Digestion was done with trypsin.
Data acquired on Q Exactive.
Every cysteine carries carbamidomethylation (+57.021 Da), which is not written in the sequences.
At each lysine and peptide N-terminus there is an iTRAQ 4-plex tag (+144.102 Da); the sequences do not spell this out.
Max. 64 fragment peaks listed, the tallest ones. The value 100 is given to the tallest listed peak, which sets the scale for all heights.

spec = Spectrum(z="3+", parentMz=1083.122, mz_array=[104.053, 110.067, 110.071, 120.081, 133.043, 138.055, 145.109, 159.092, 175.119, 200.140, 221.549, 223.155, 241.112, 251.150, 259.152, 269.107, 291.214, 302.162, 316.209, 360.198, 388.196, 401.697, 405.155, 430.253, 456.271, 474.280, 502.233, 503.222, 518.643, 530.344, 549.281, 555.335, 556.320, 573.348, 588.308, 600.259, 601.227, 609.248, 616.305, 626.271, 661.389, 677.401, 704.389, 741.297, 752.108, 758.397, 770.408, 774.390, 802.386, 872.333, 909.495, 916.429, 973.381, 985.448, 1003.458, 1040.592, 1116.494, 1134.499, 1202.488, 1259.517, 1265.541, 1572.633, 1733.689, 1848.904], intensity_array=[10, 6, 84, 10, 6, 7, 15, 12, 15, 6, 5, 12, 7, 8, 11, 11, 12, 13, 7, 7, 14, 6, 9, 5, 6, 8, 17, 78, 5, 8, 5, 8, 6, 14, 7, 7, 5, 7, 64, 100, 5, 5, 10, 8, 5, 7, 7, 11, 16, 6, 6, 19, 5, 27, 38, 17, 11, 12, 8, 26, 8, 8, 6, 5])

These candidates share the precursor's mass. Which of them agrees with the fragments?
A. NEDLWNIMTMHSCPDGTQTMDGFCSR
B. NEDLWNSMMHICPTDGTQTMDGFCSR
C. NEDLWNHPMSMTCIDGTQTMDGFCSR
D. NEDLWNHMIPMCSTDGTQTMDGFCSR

Answer: B (NEDLWNSMMHICPTDGTQTMDGFCSR).

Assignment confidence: high, 99%
Interpreted peaks: 104.053 (M immonium), 110.071 (H immonium), 120.081 (F immonium), 133.043 (C(cam) immonium), 145.109 (tag ion), 159.092 (W immonium), 175.119 (y(1)), 223.155 (int. HI-CO), 241.112 (int. MH-CO), 251.150 (int. HI), 259.152 (b(1)), 269.107 (int. MH), 360.198 (a(2)), 388.196 (b(2)), 405.155 (y(3)-NH3), 503.222 (b(3)), 588.308 (a(4)), 600.259 (int. PTDGTQ), 609.248 (y(5)-NH3), 616.305 (b(4)), 626.271 (y(5)), 741.297 (y(6)), 774.390 (a(5)), 802.386 (b(5)), 872.333 (y(7)), 916.429 (b(6)), 973.381 (y(8)), 985.448 (b(7)-H2O), 1003.458 (b(7)), 1116.494 (b(8)-H2O), 1134.499 (b(8)), 1202.488 (y(10)), 1259.517 (y(11)), 1265.541 (b(9)), 1572.633 (y(14))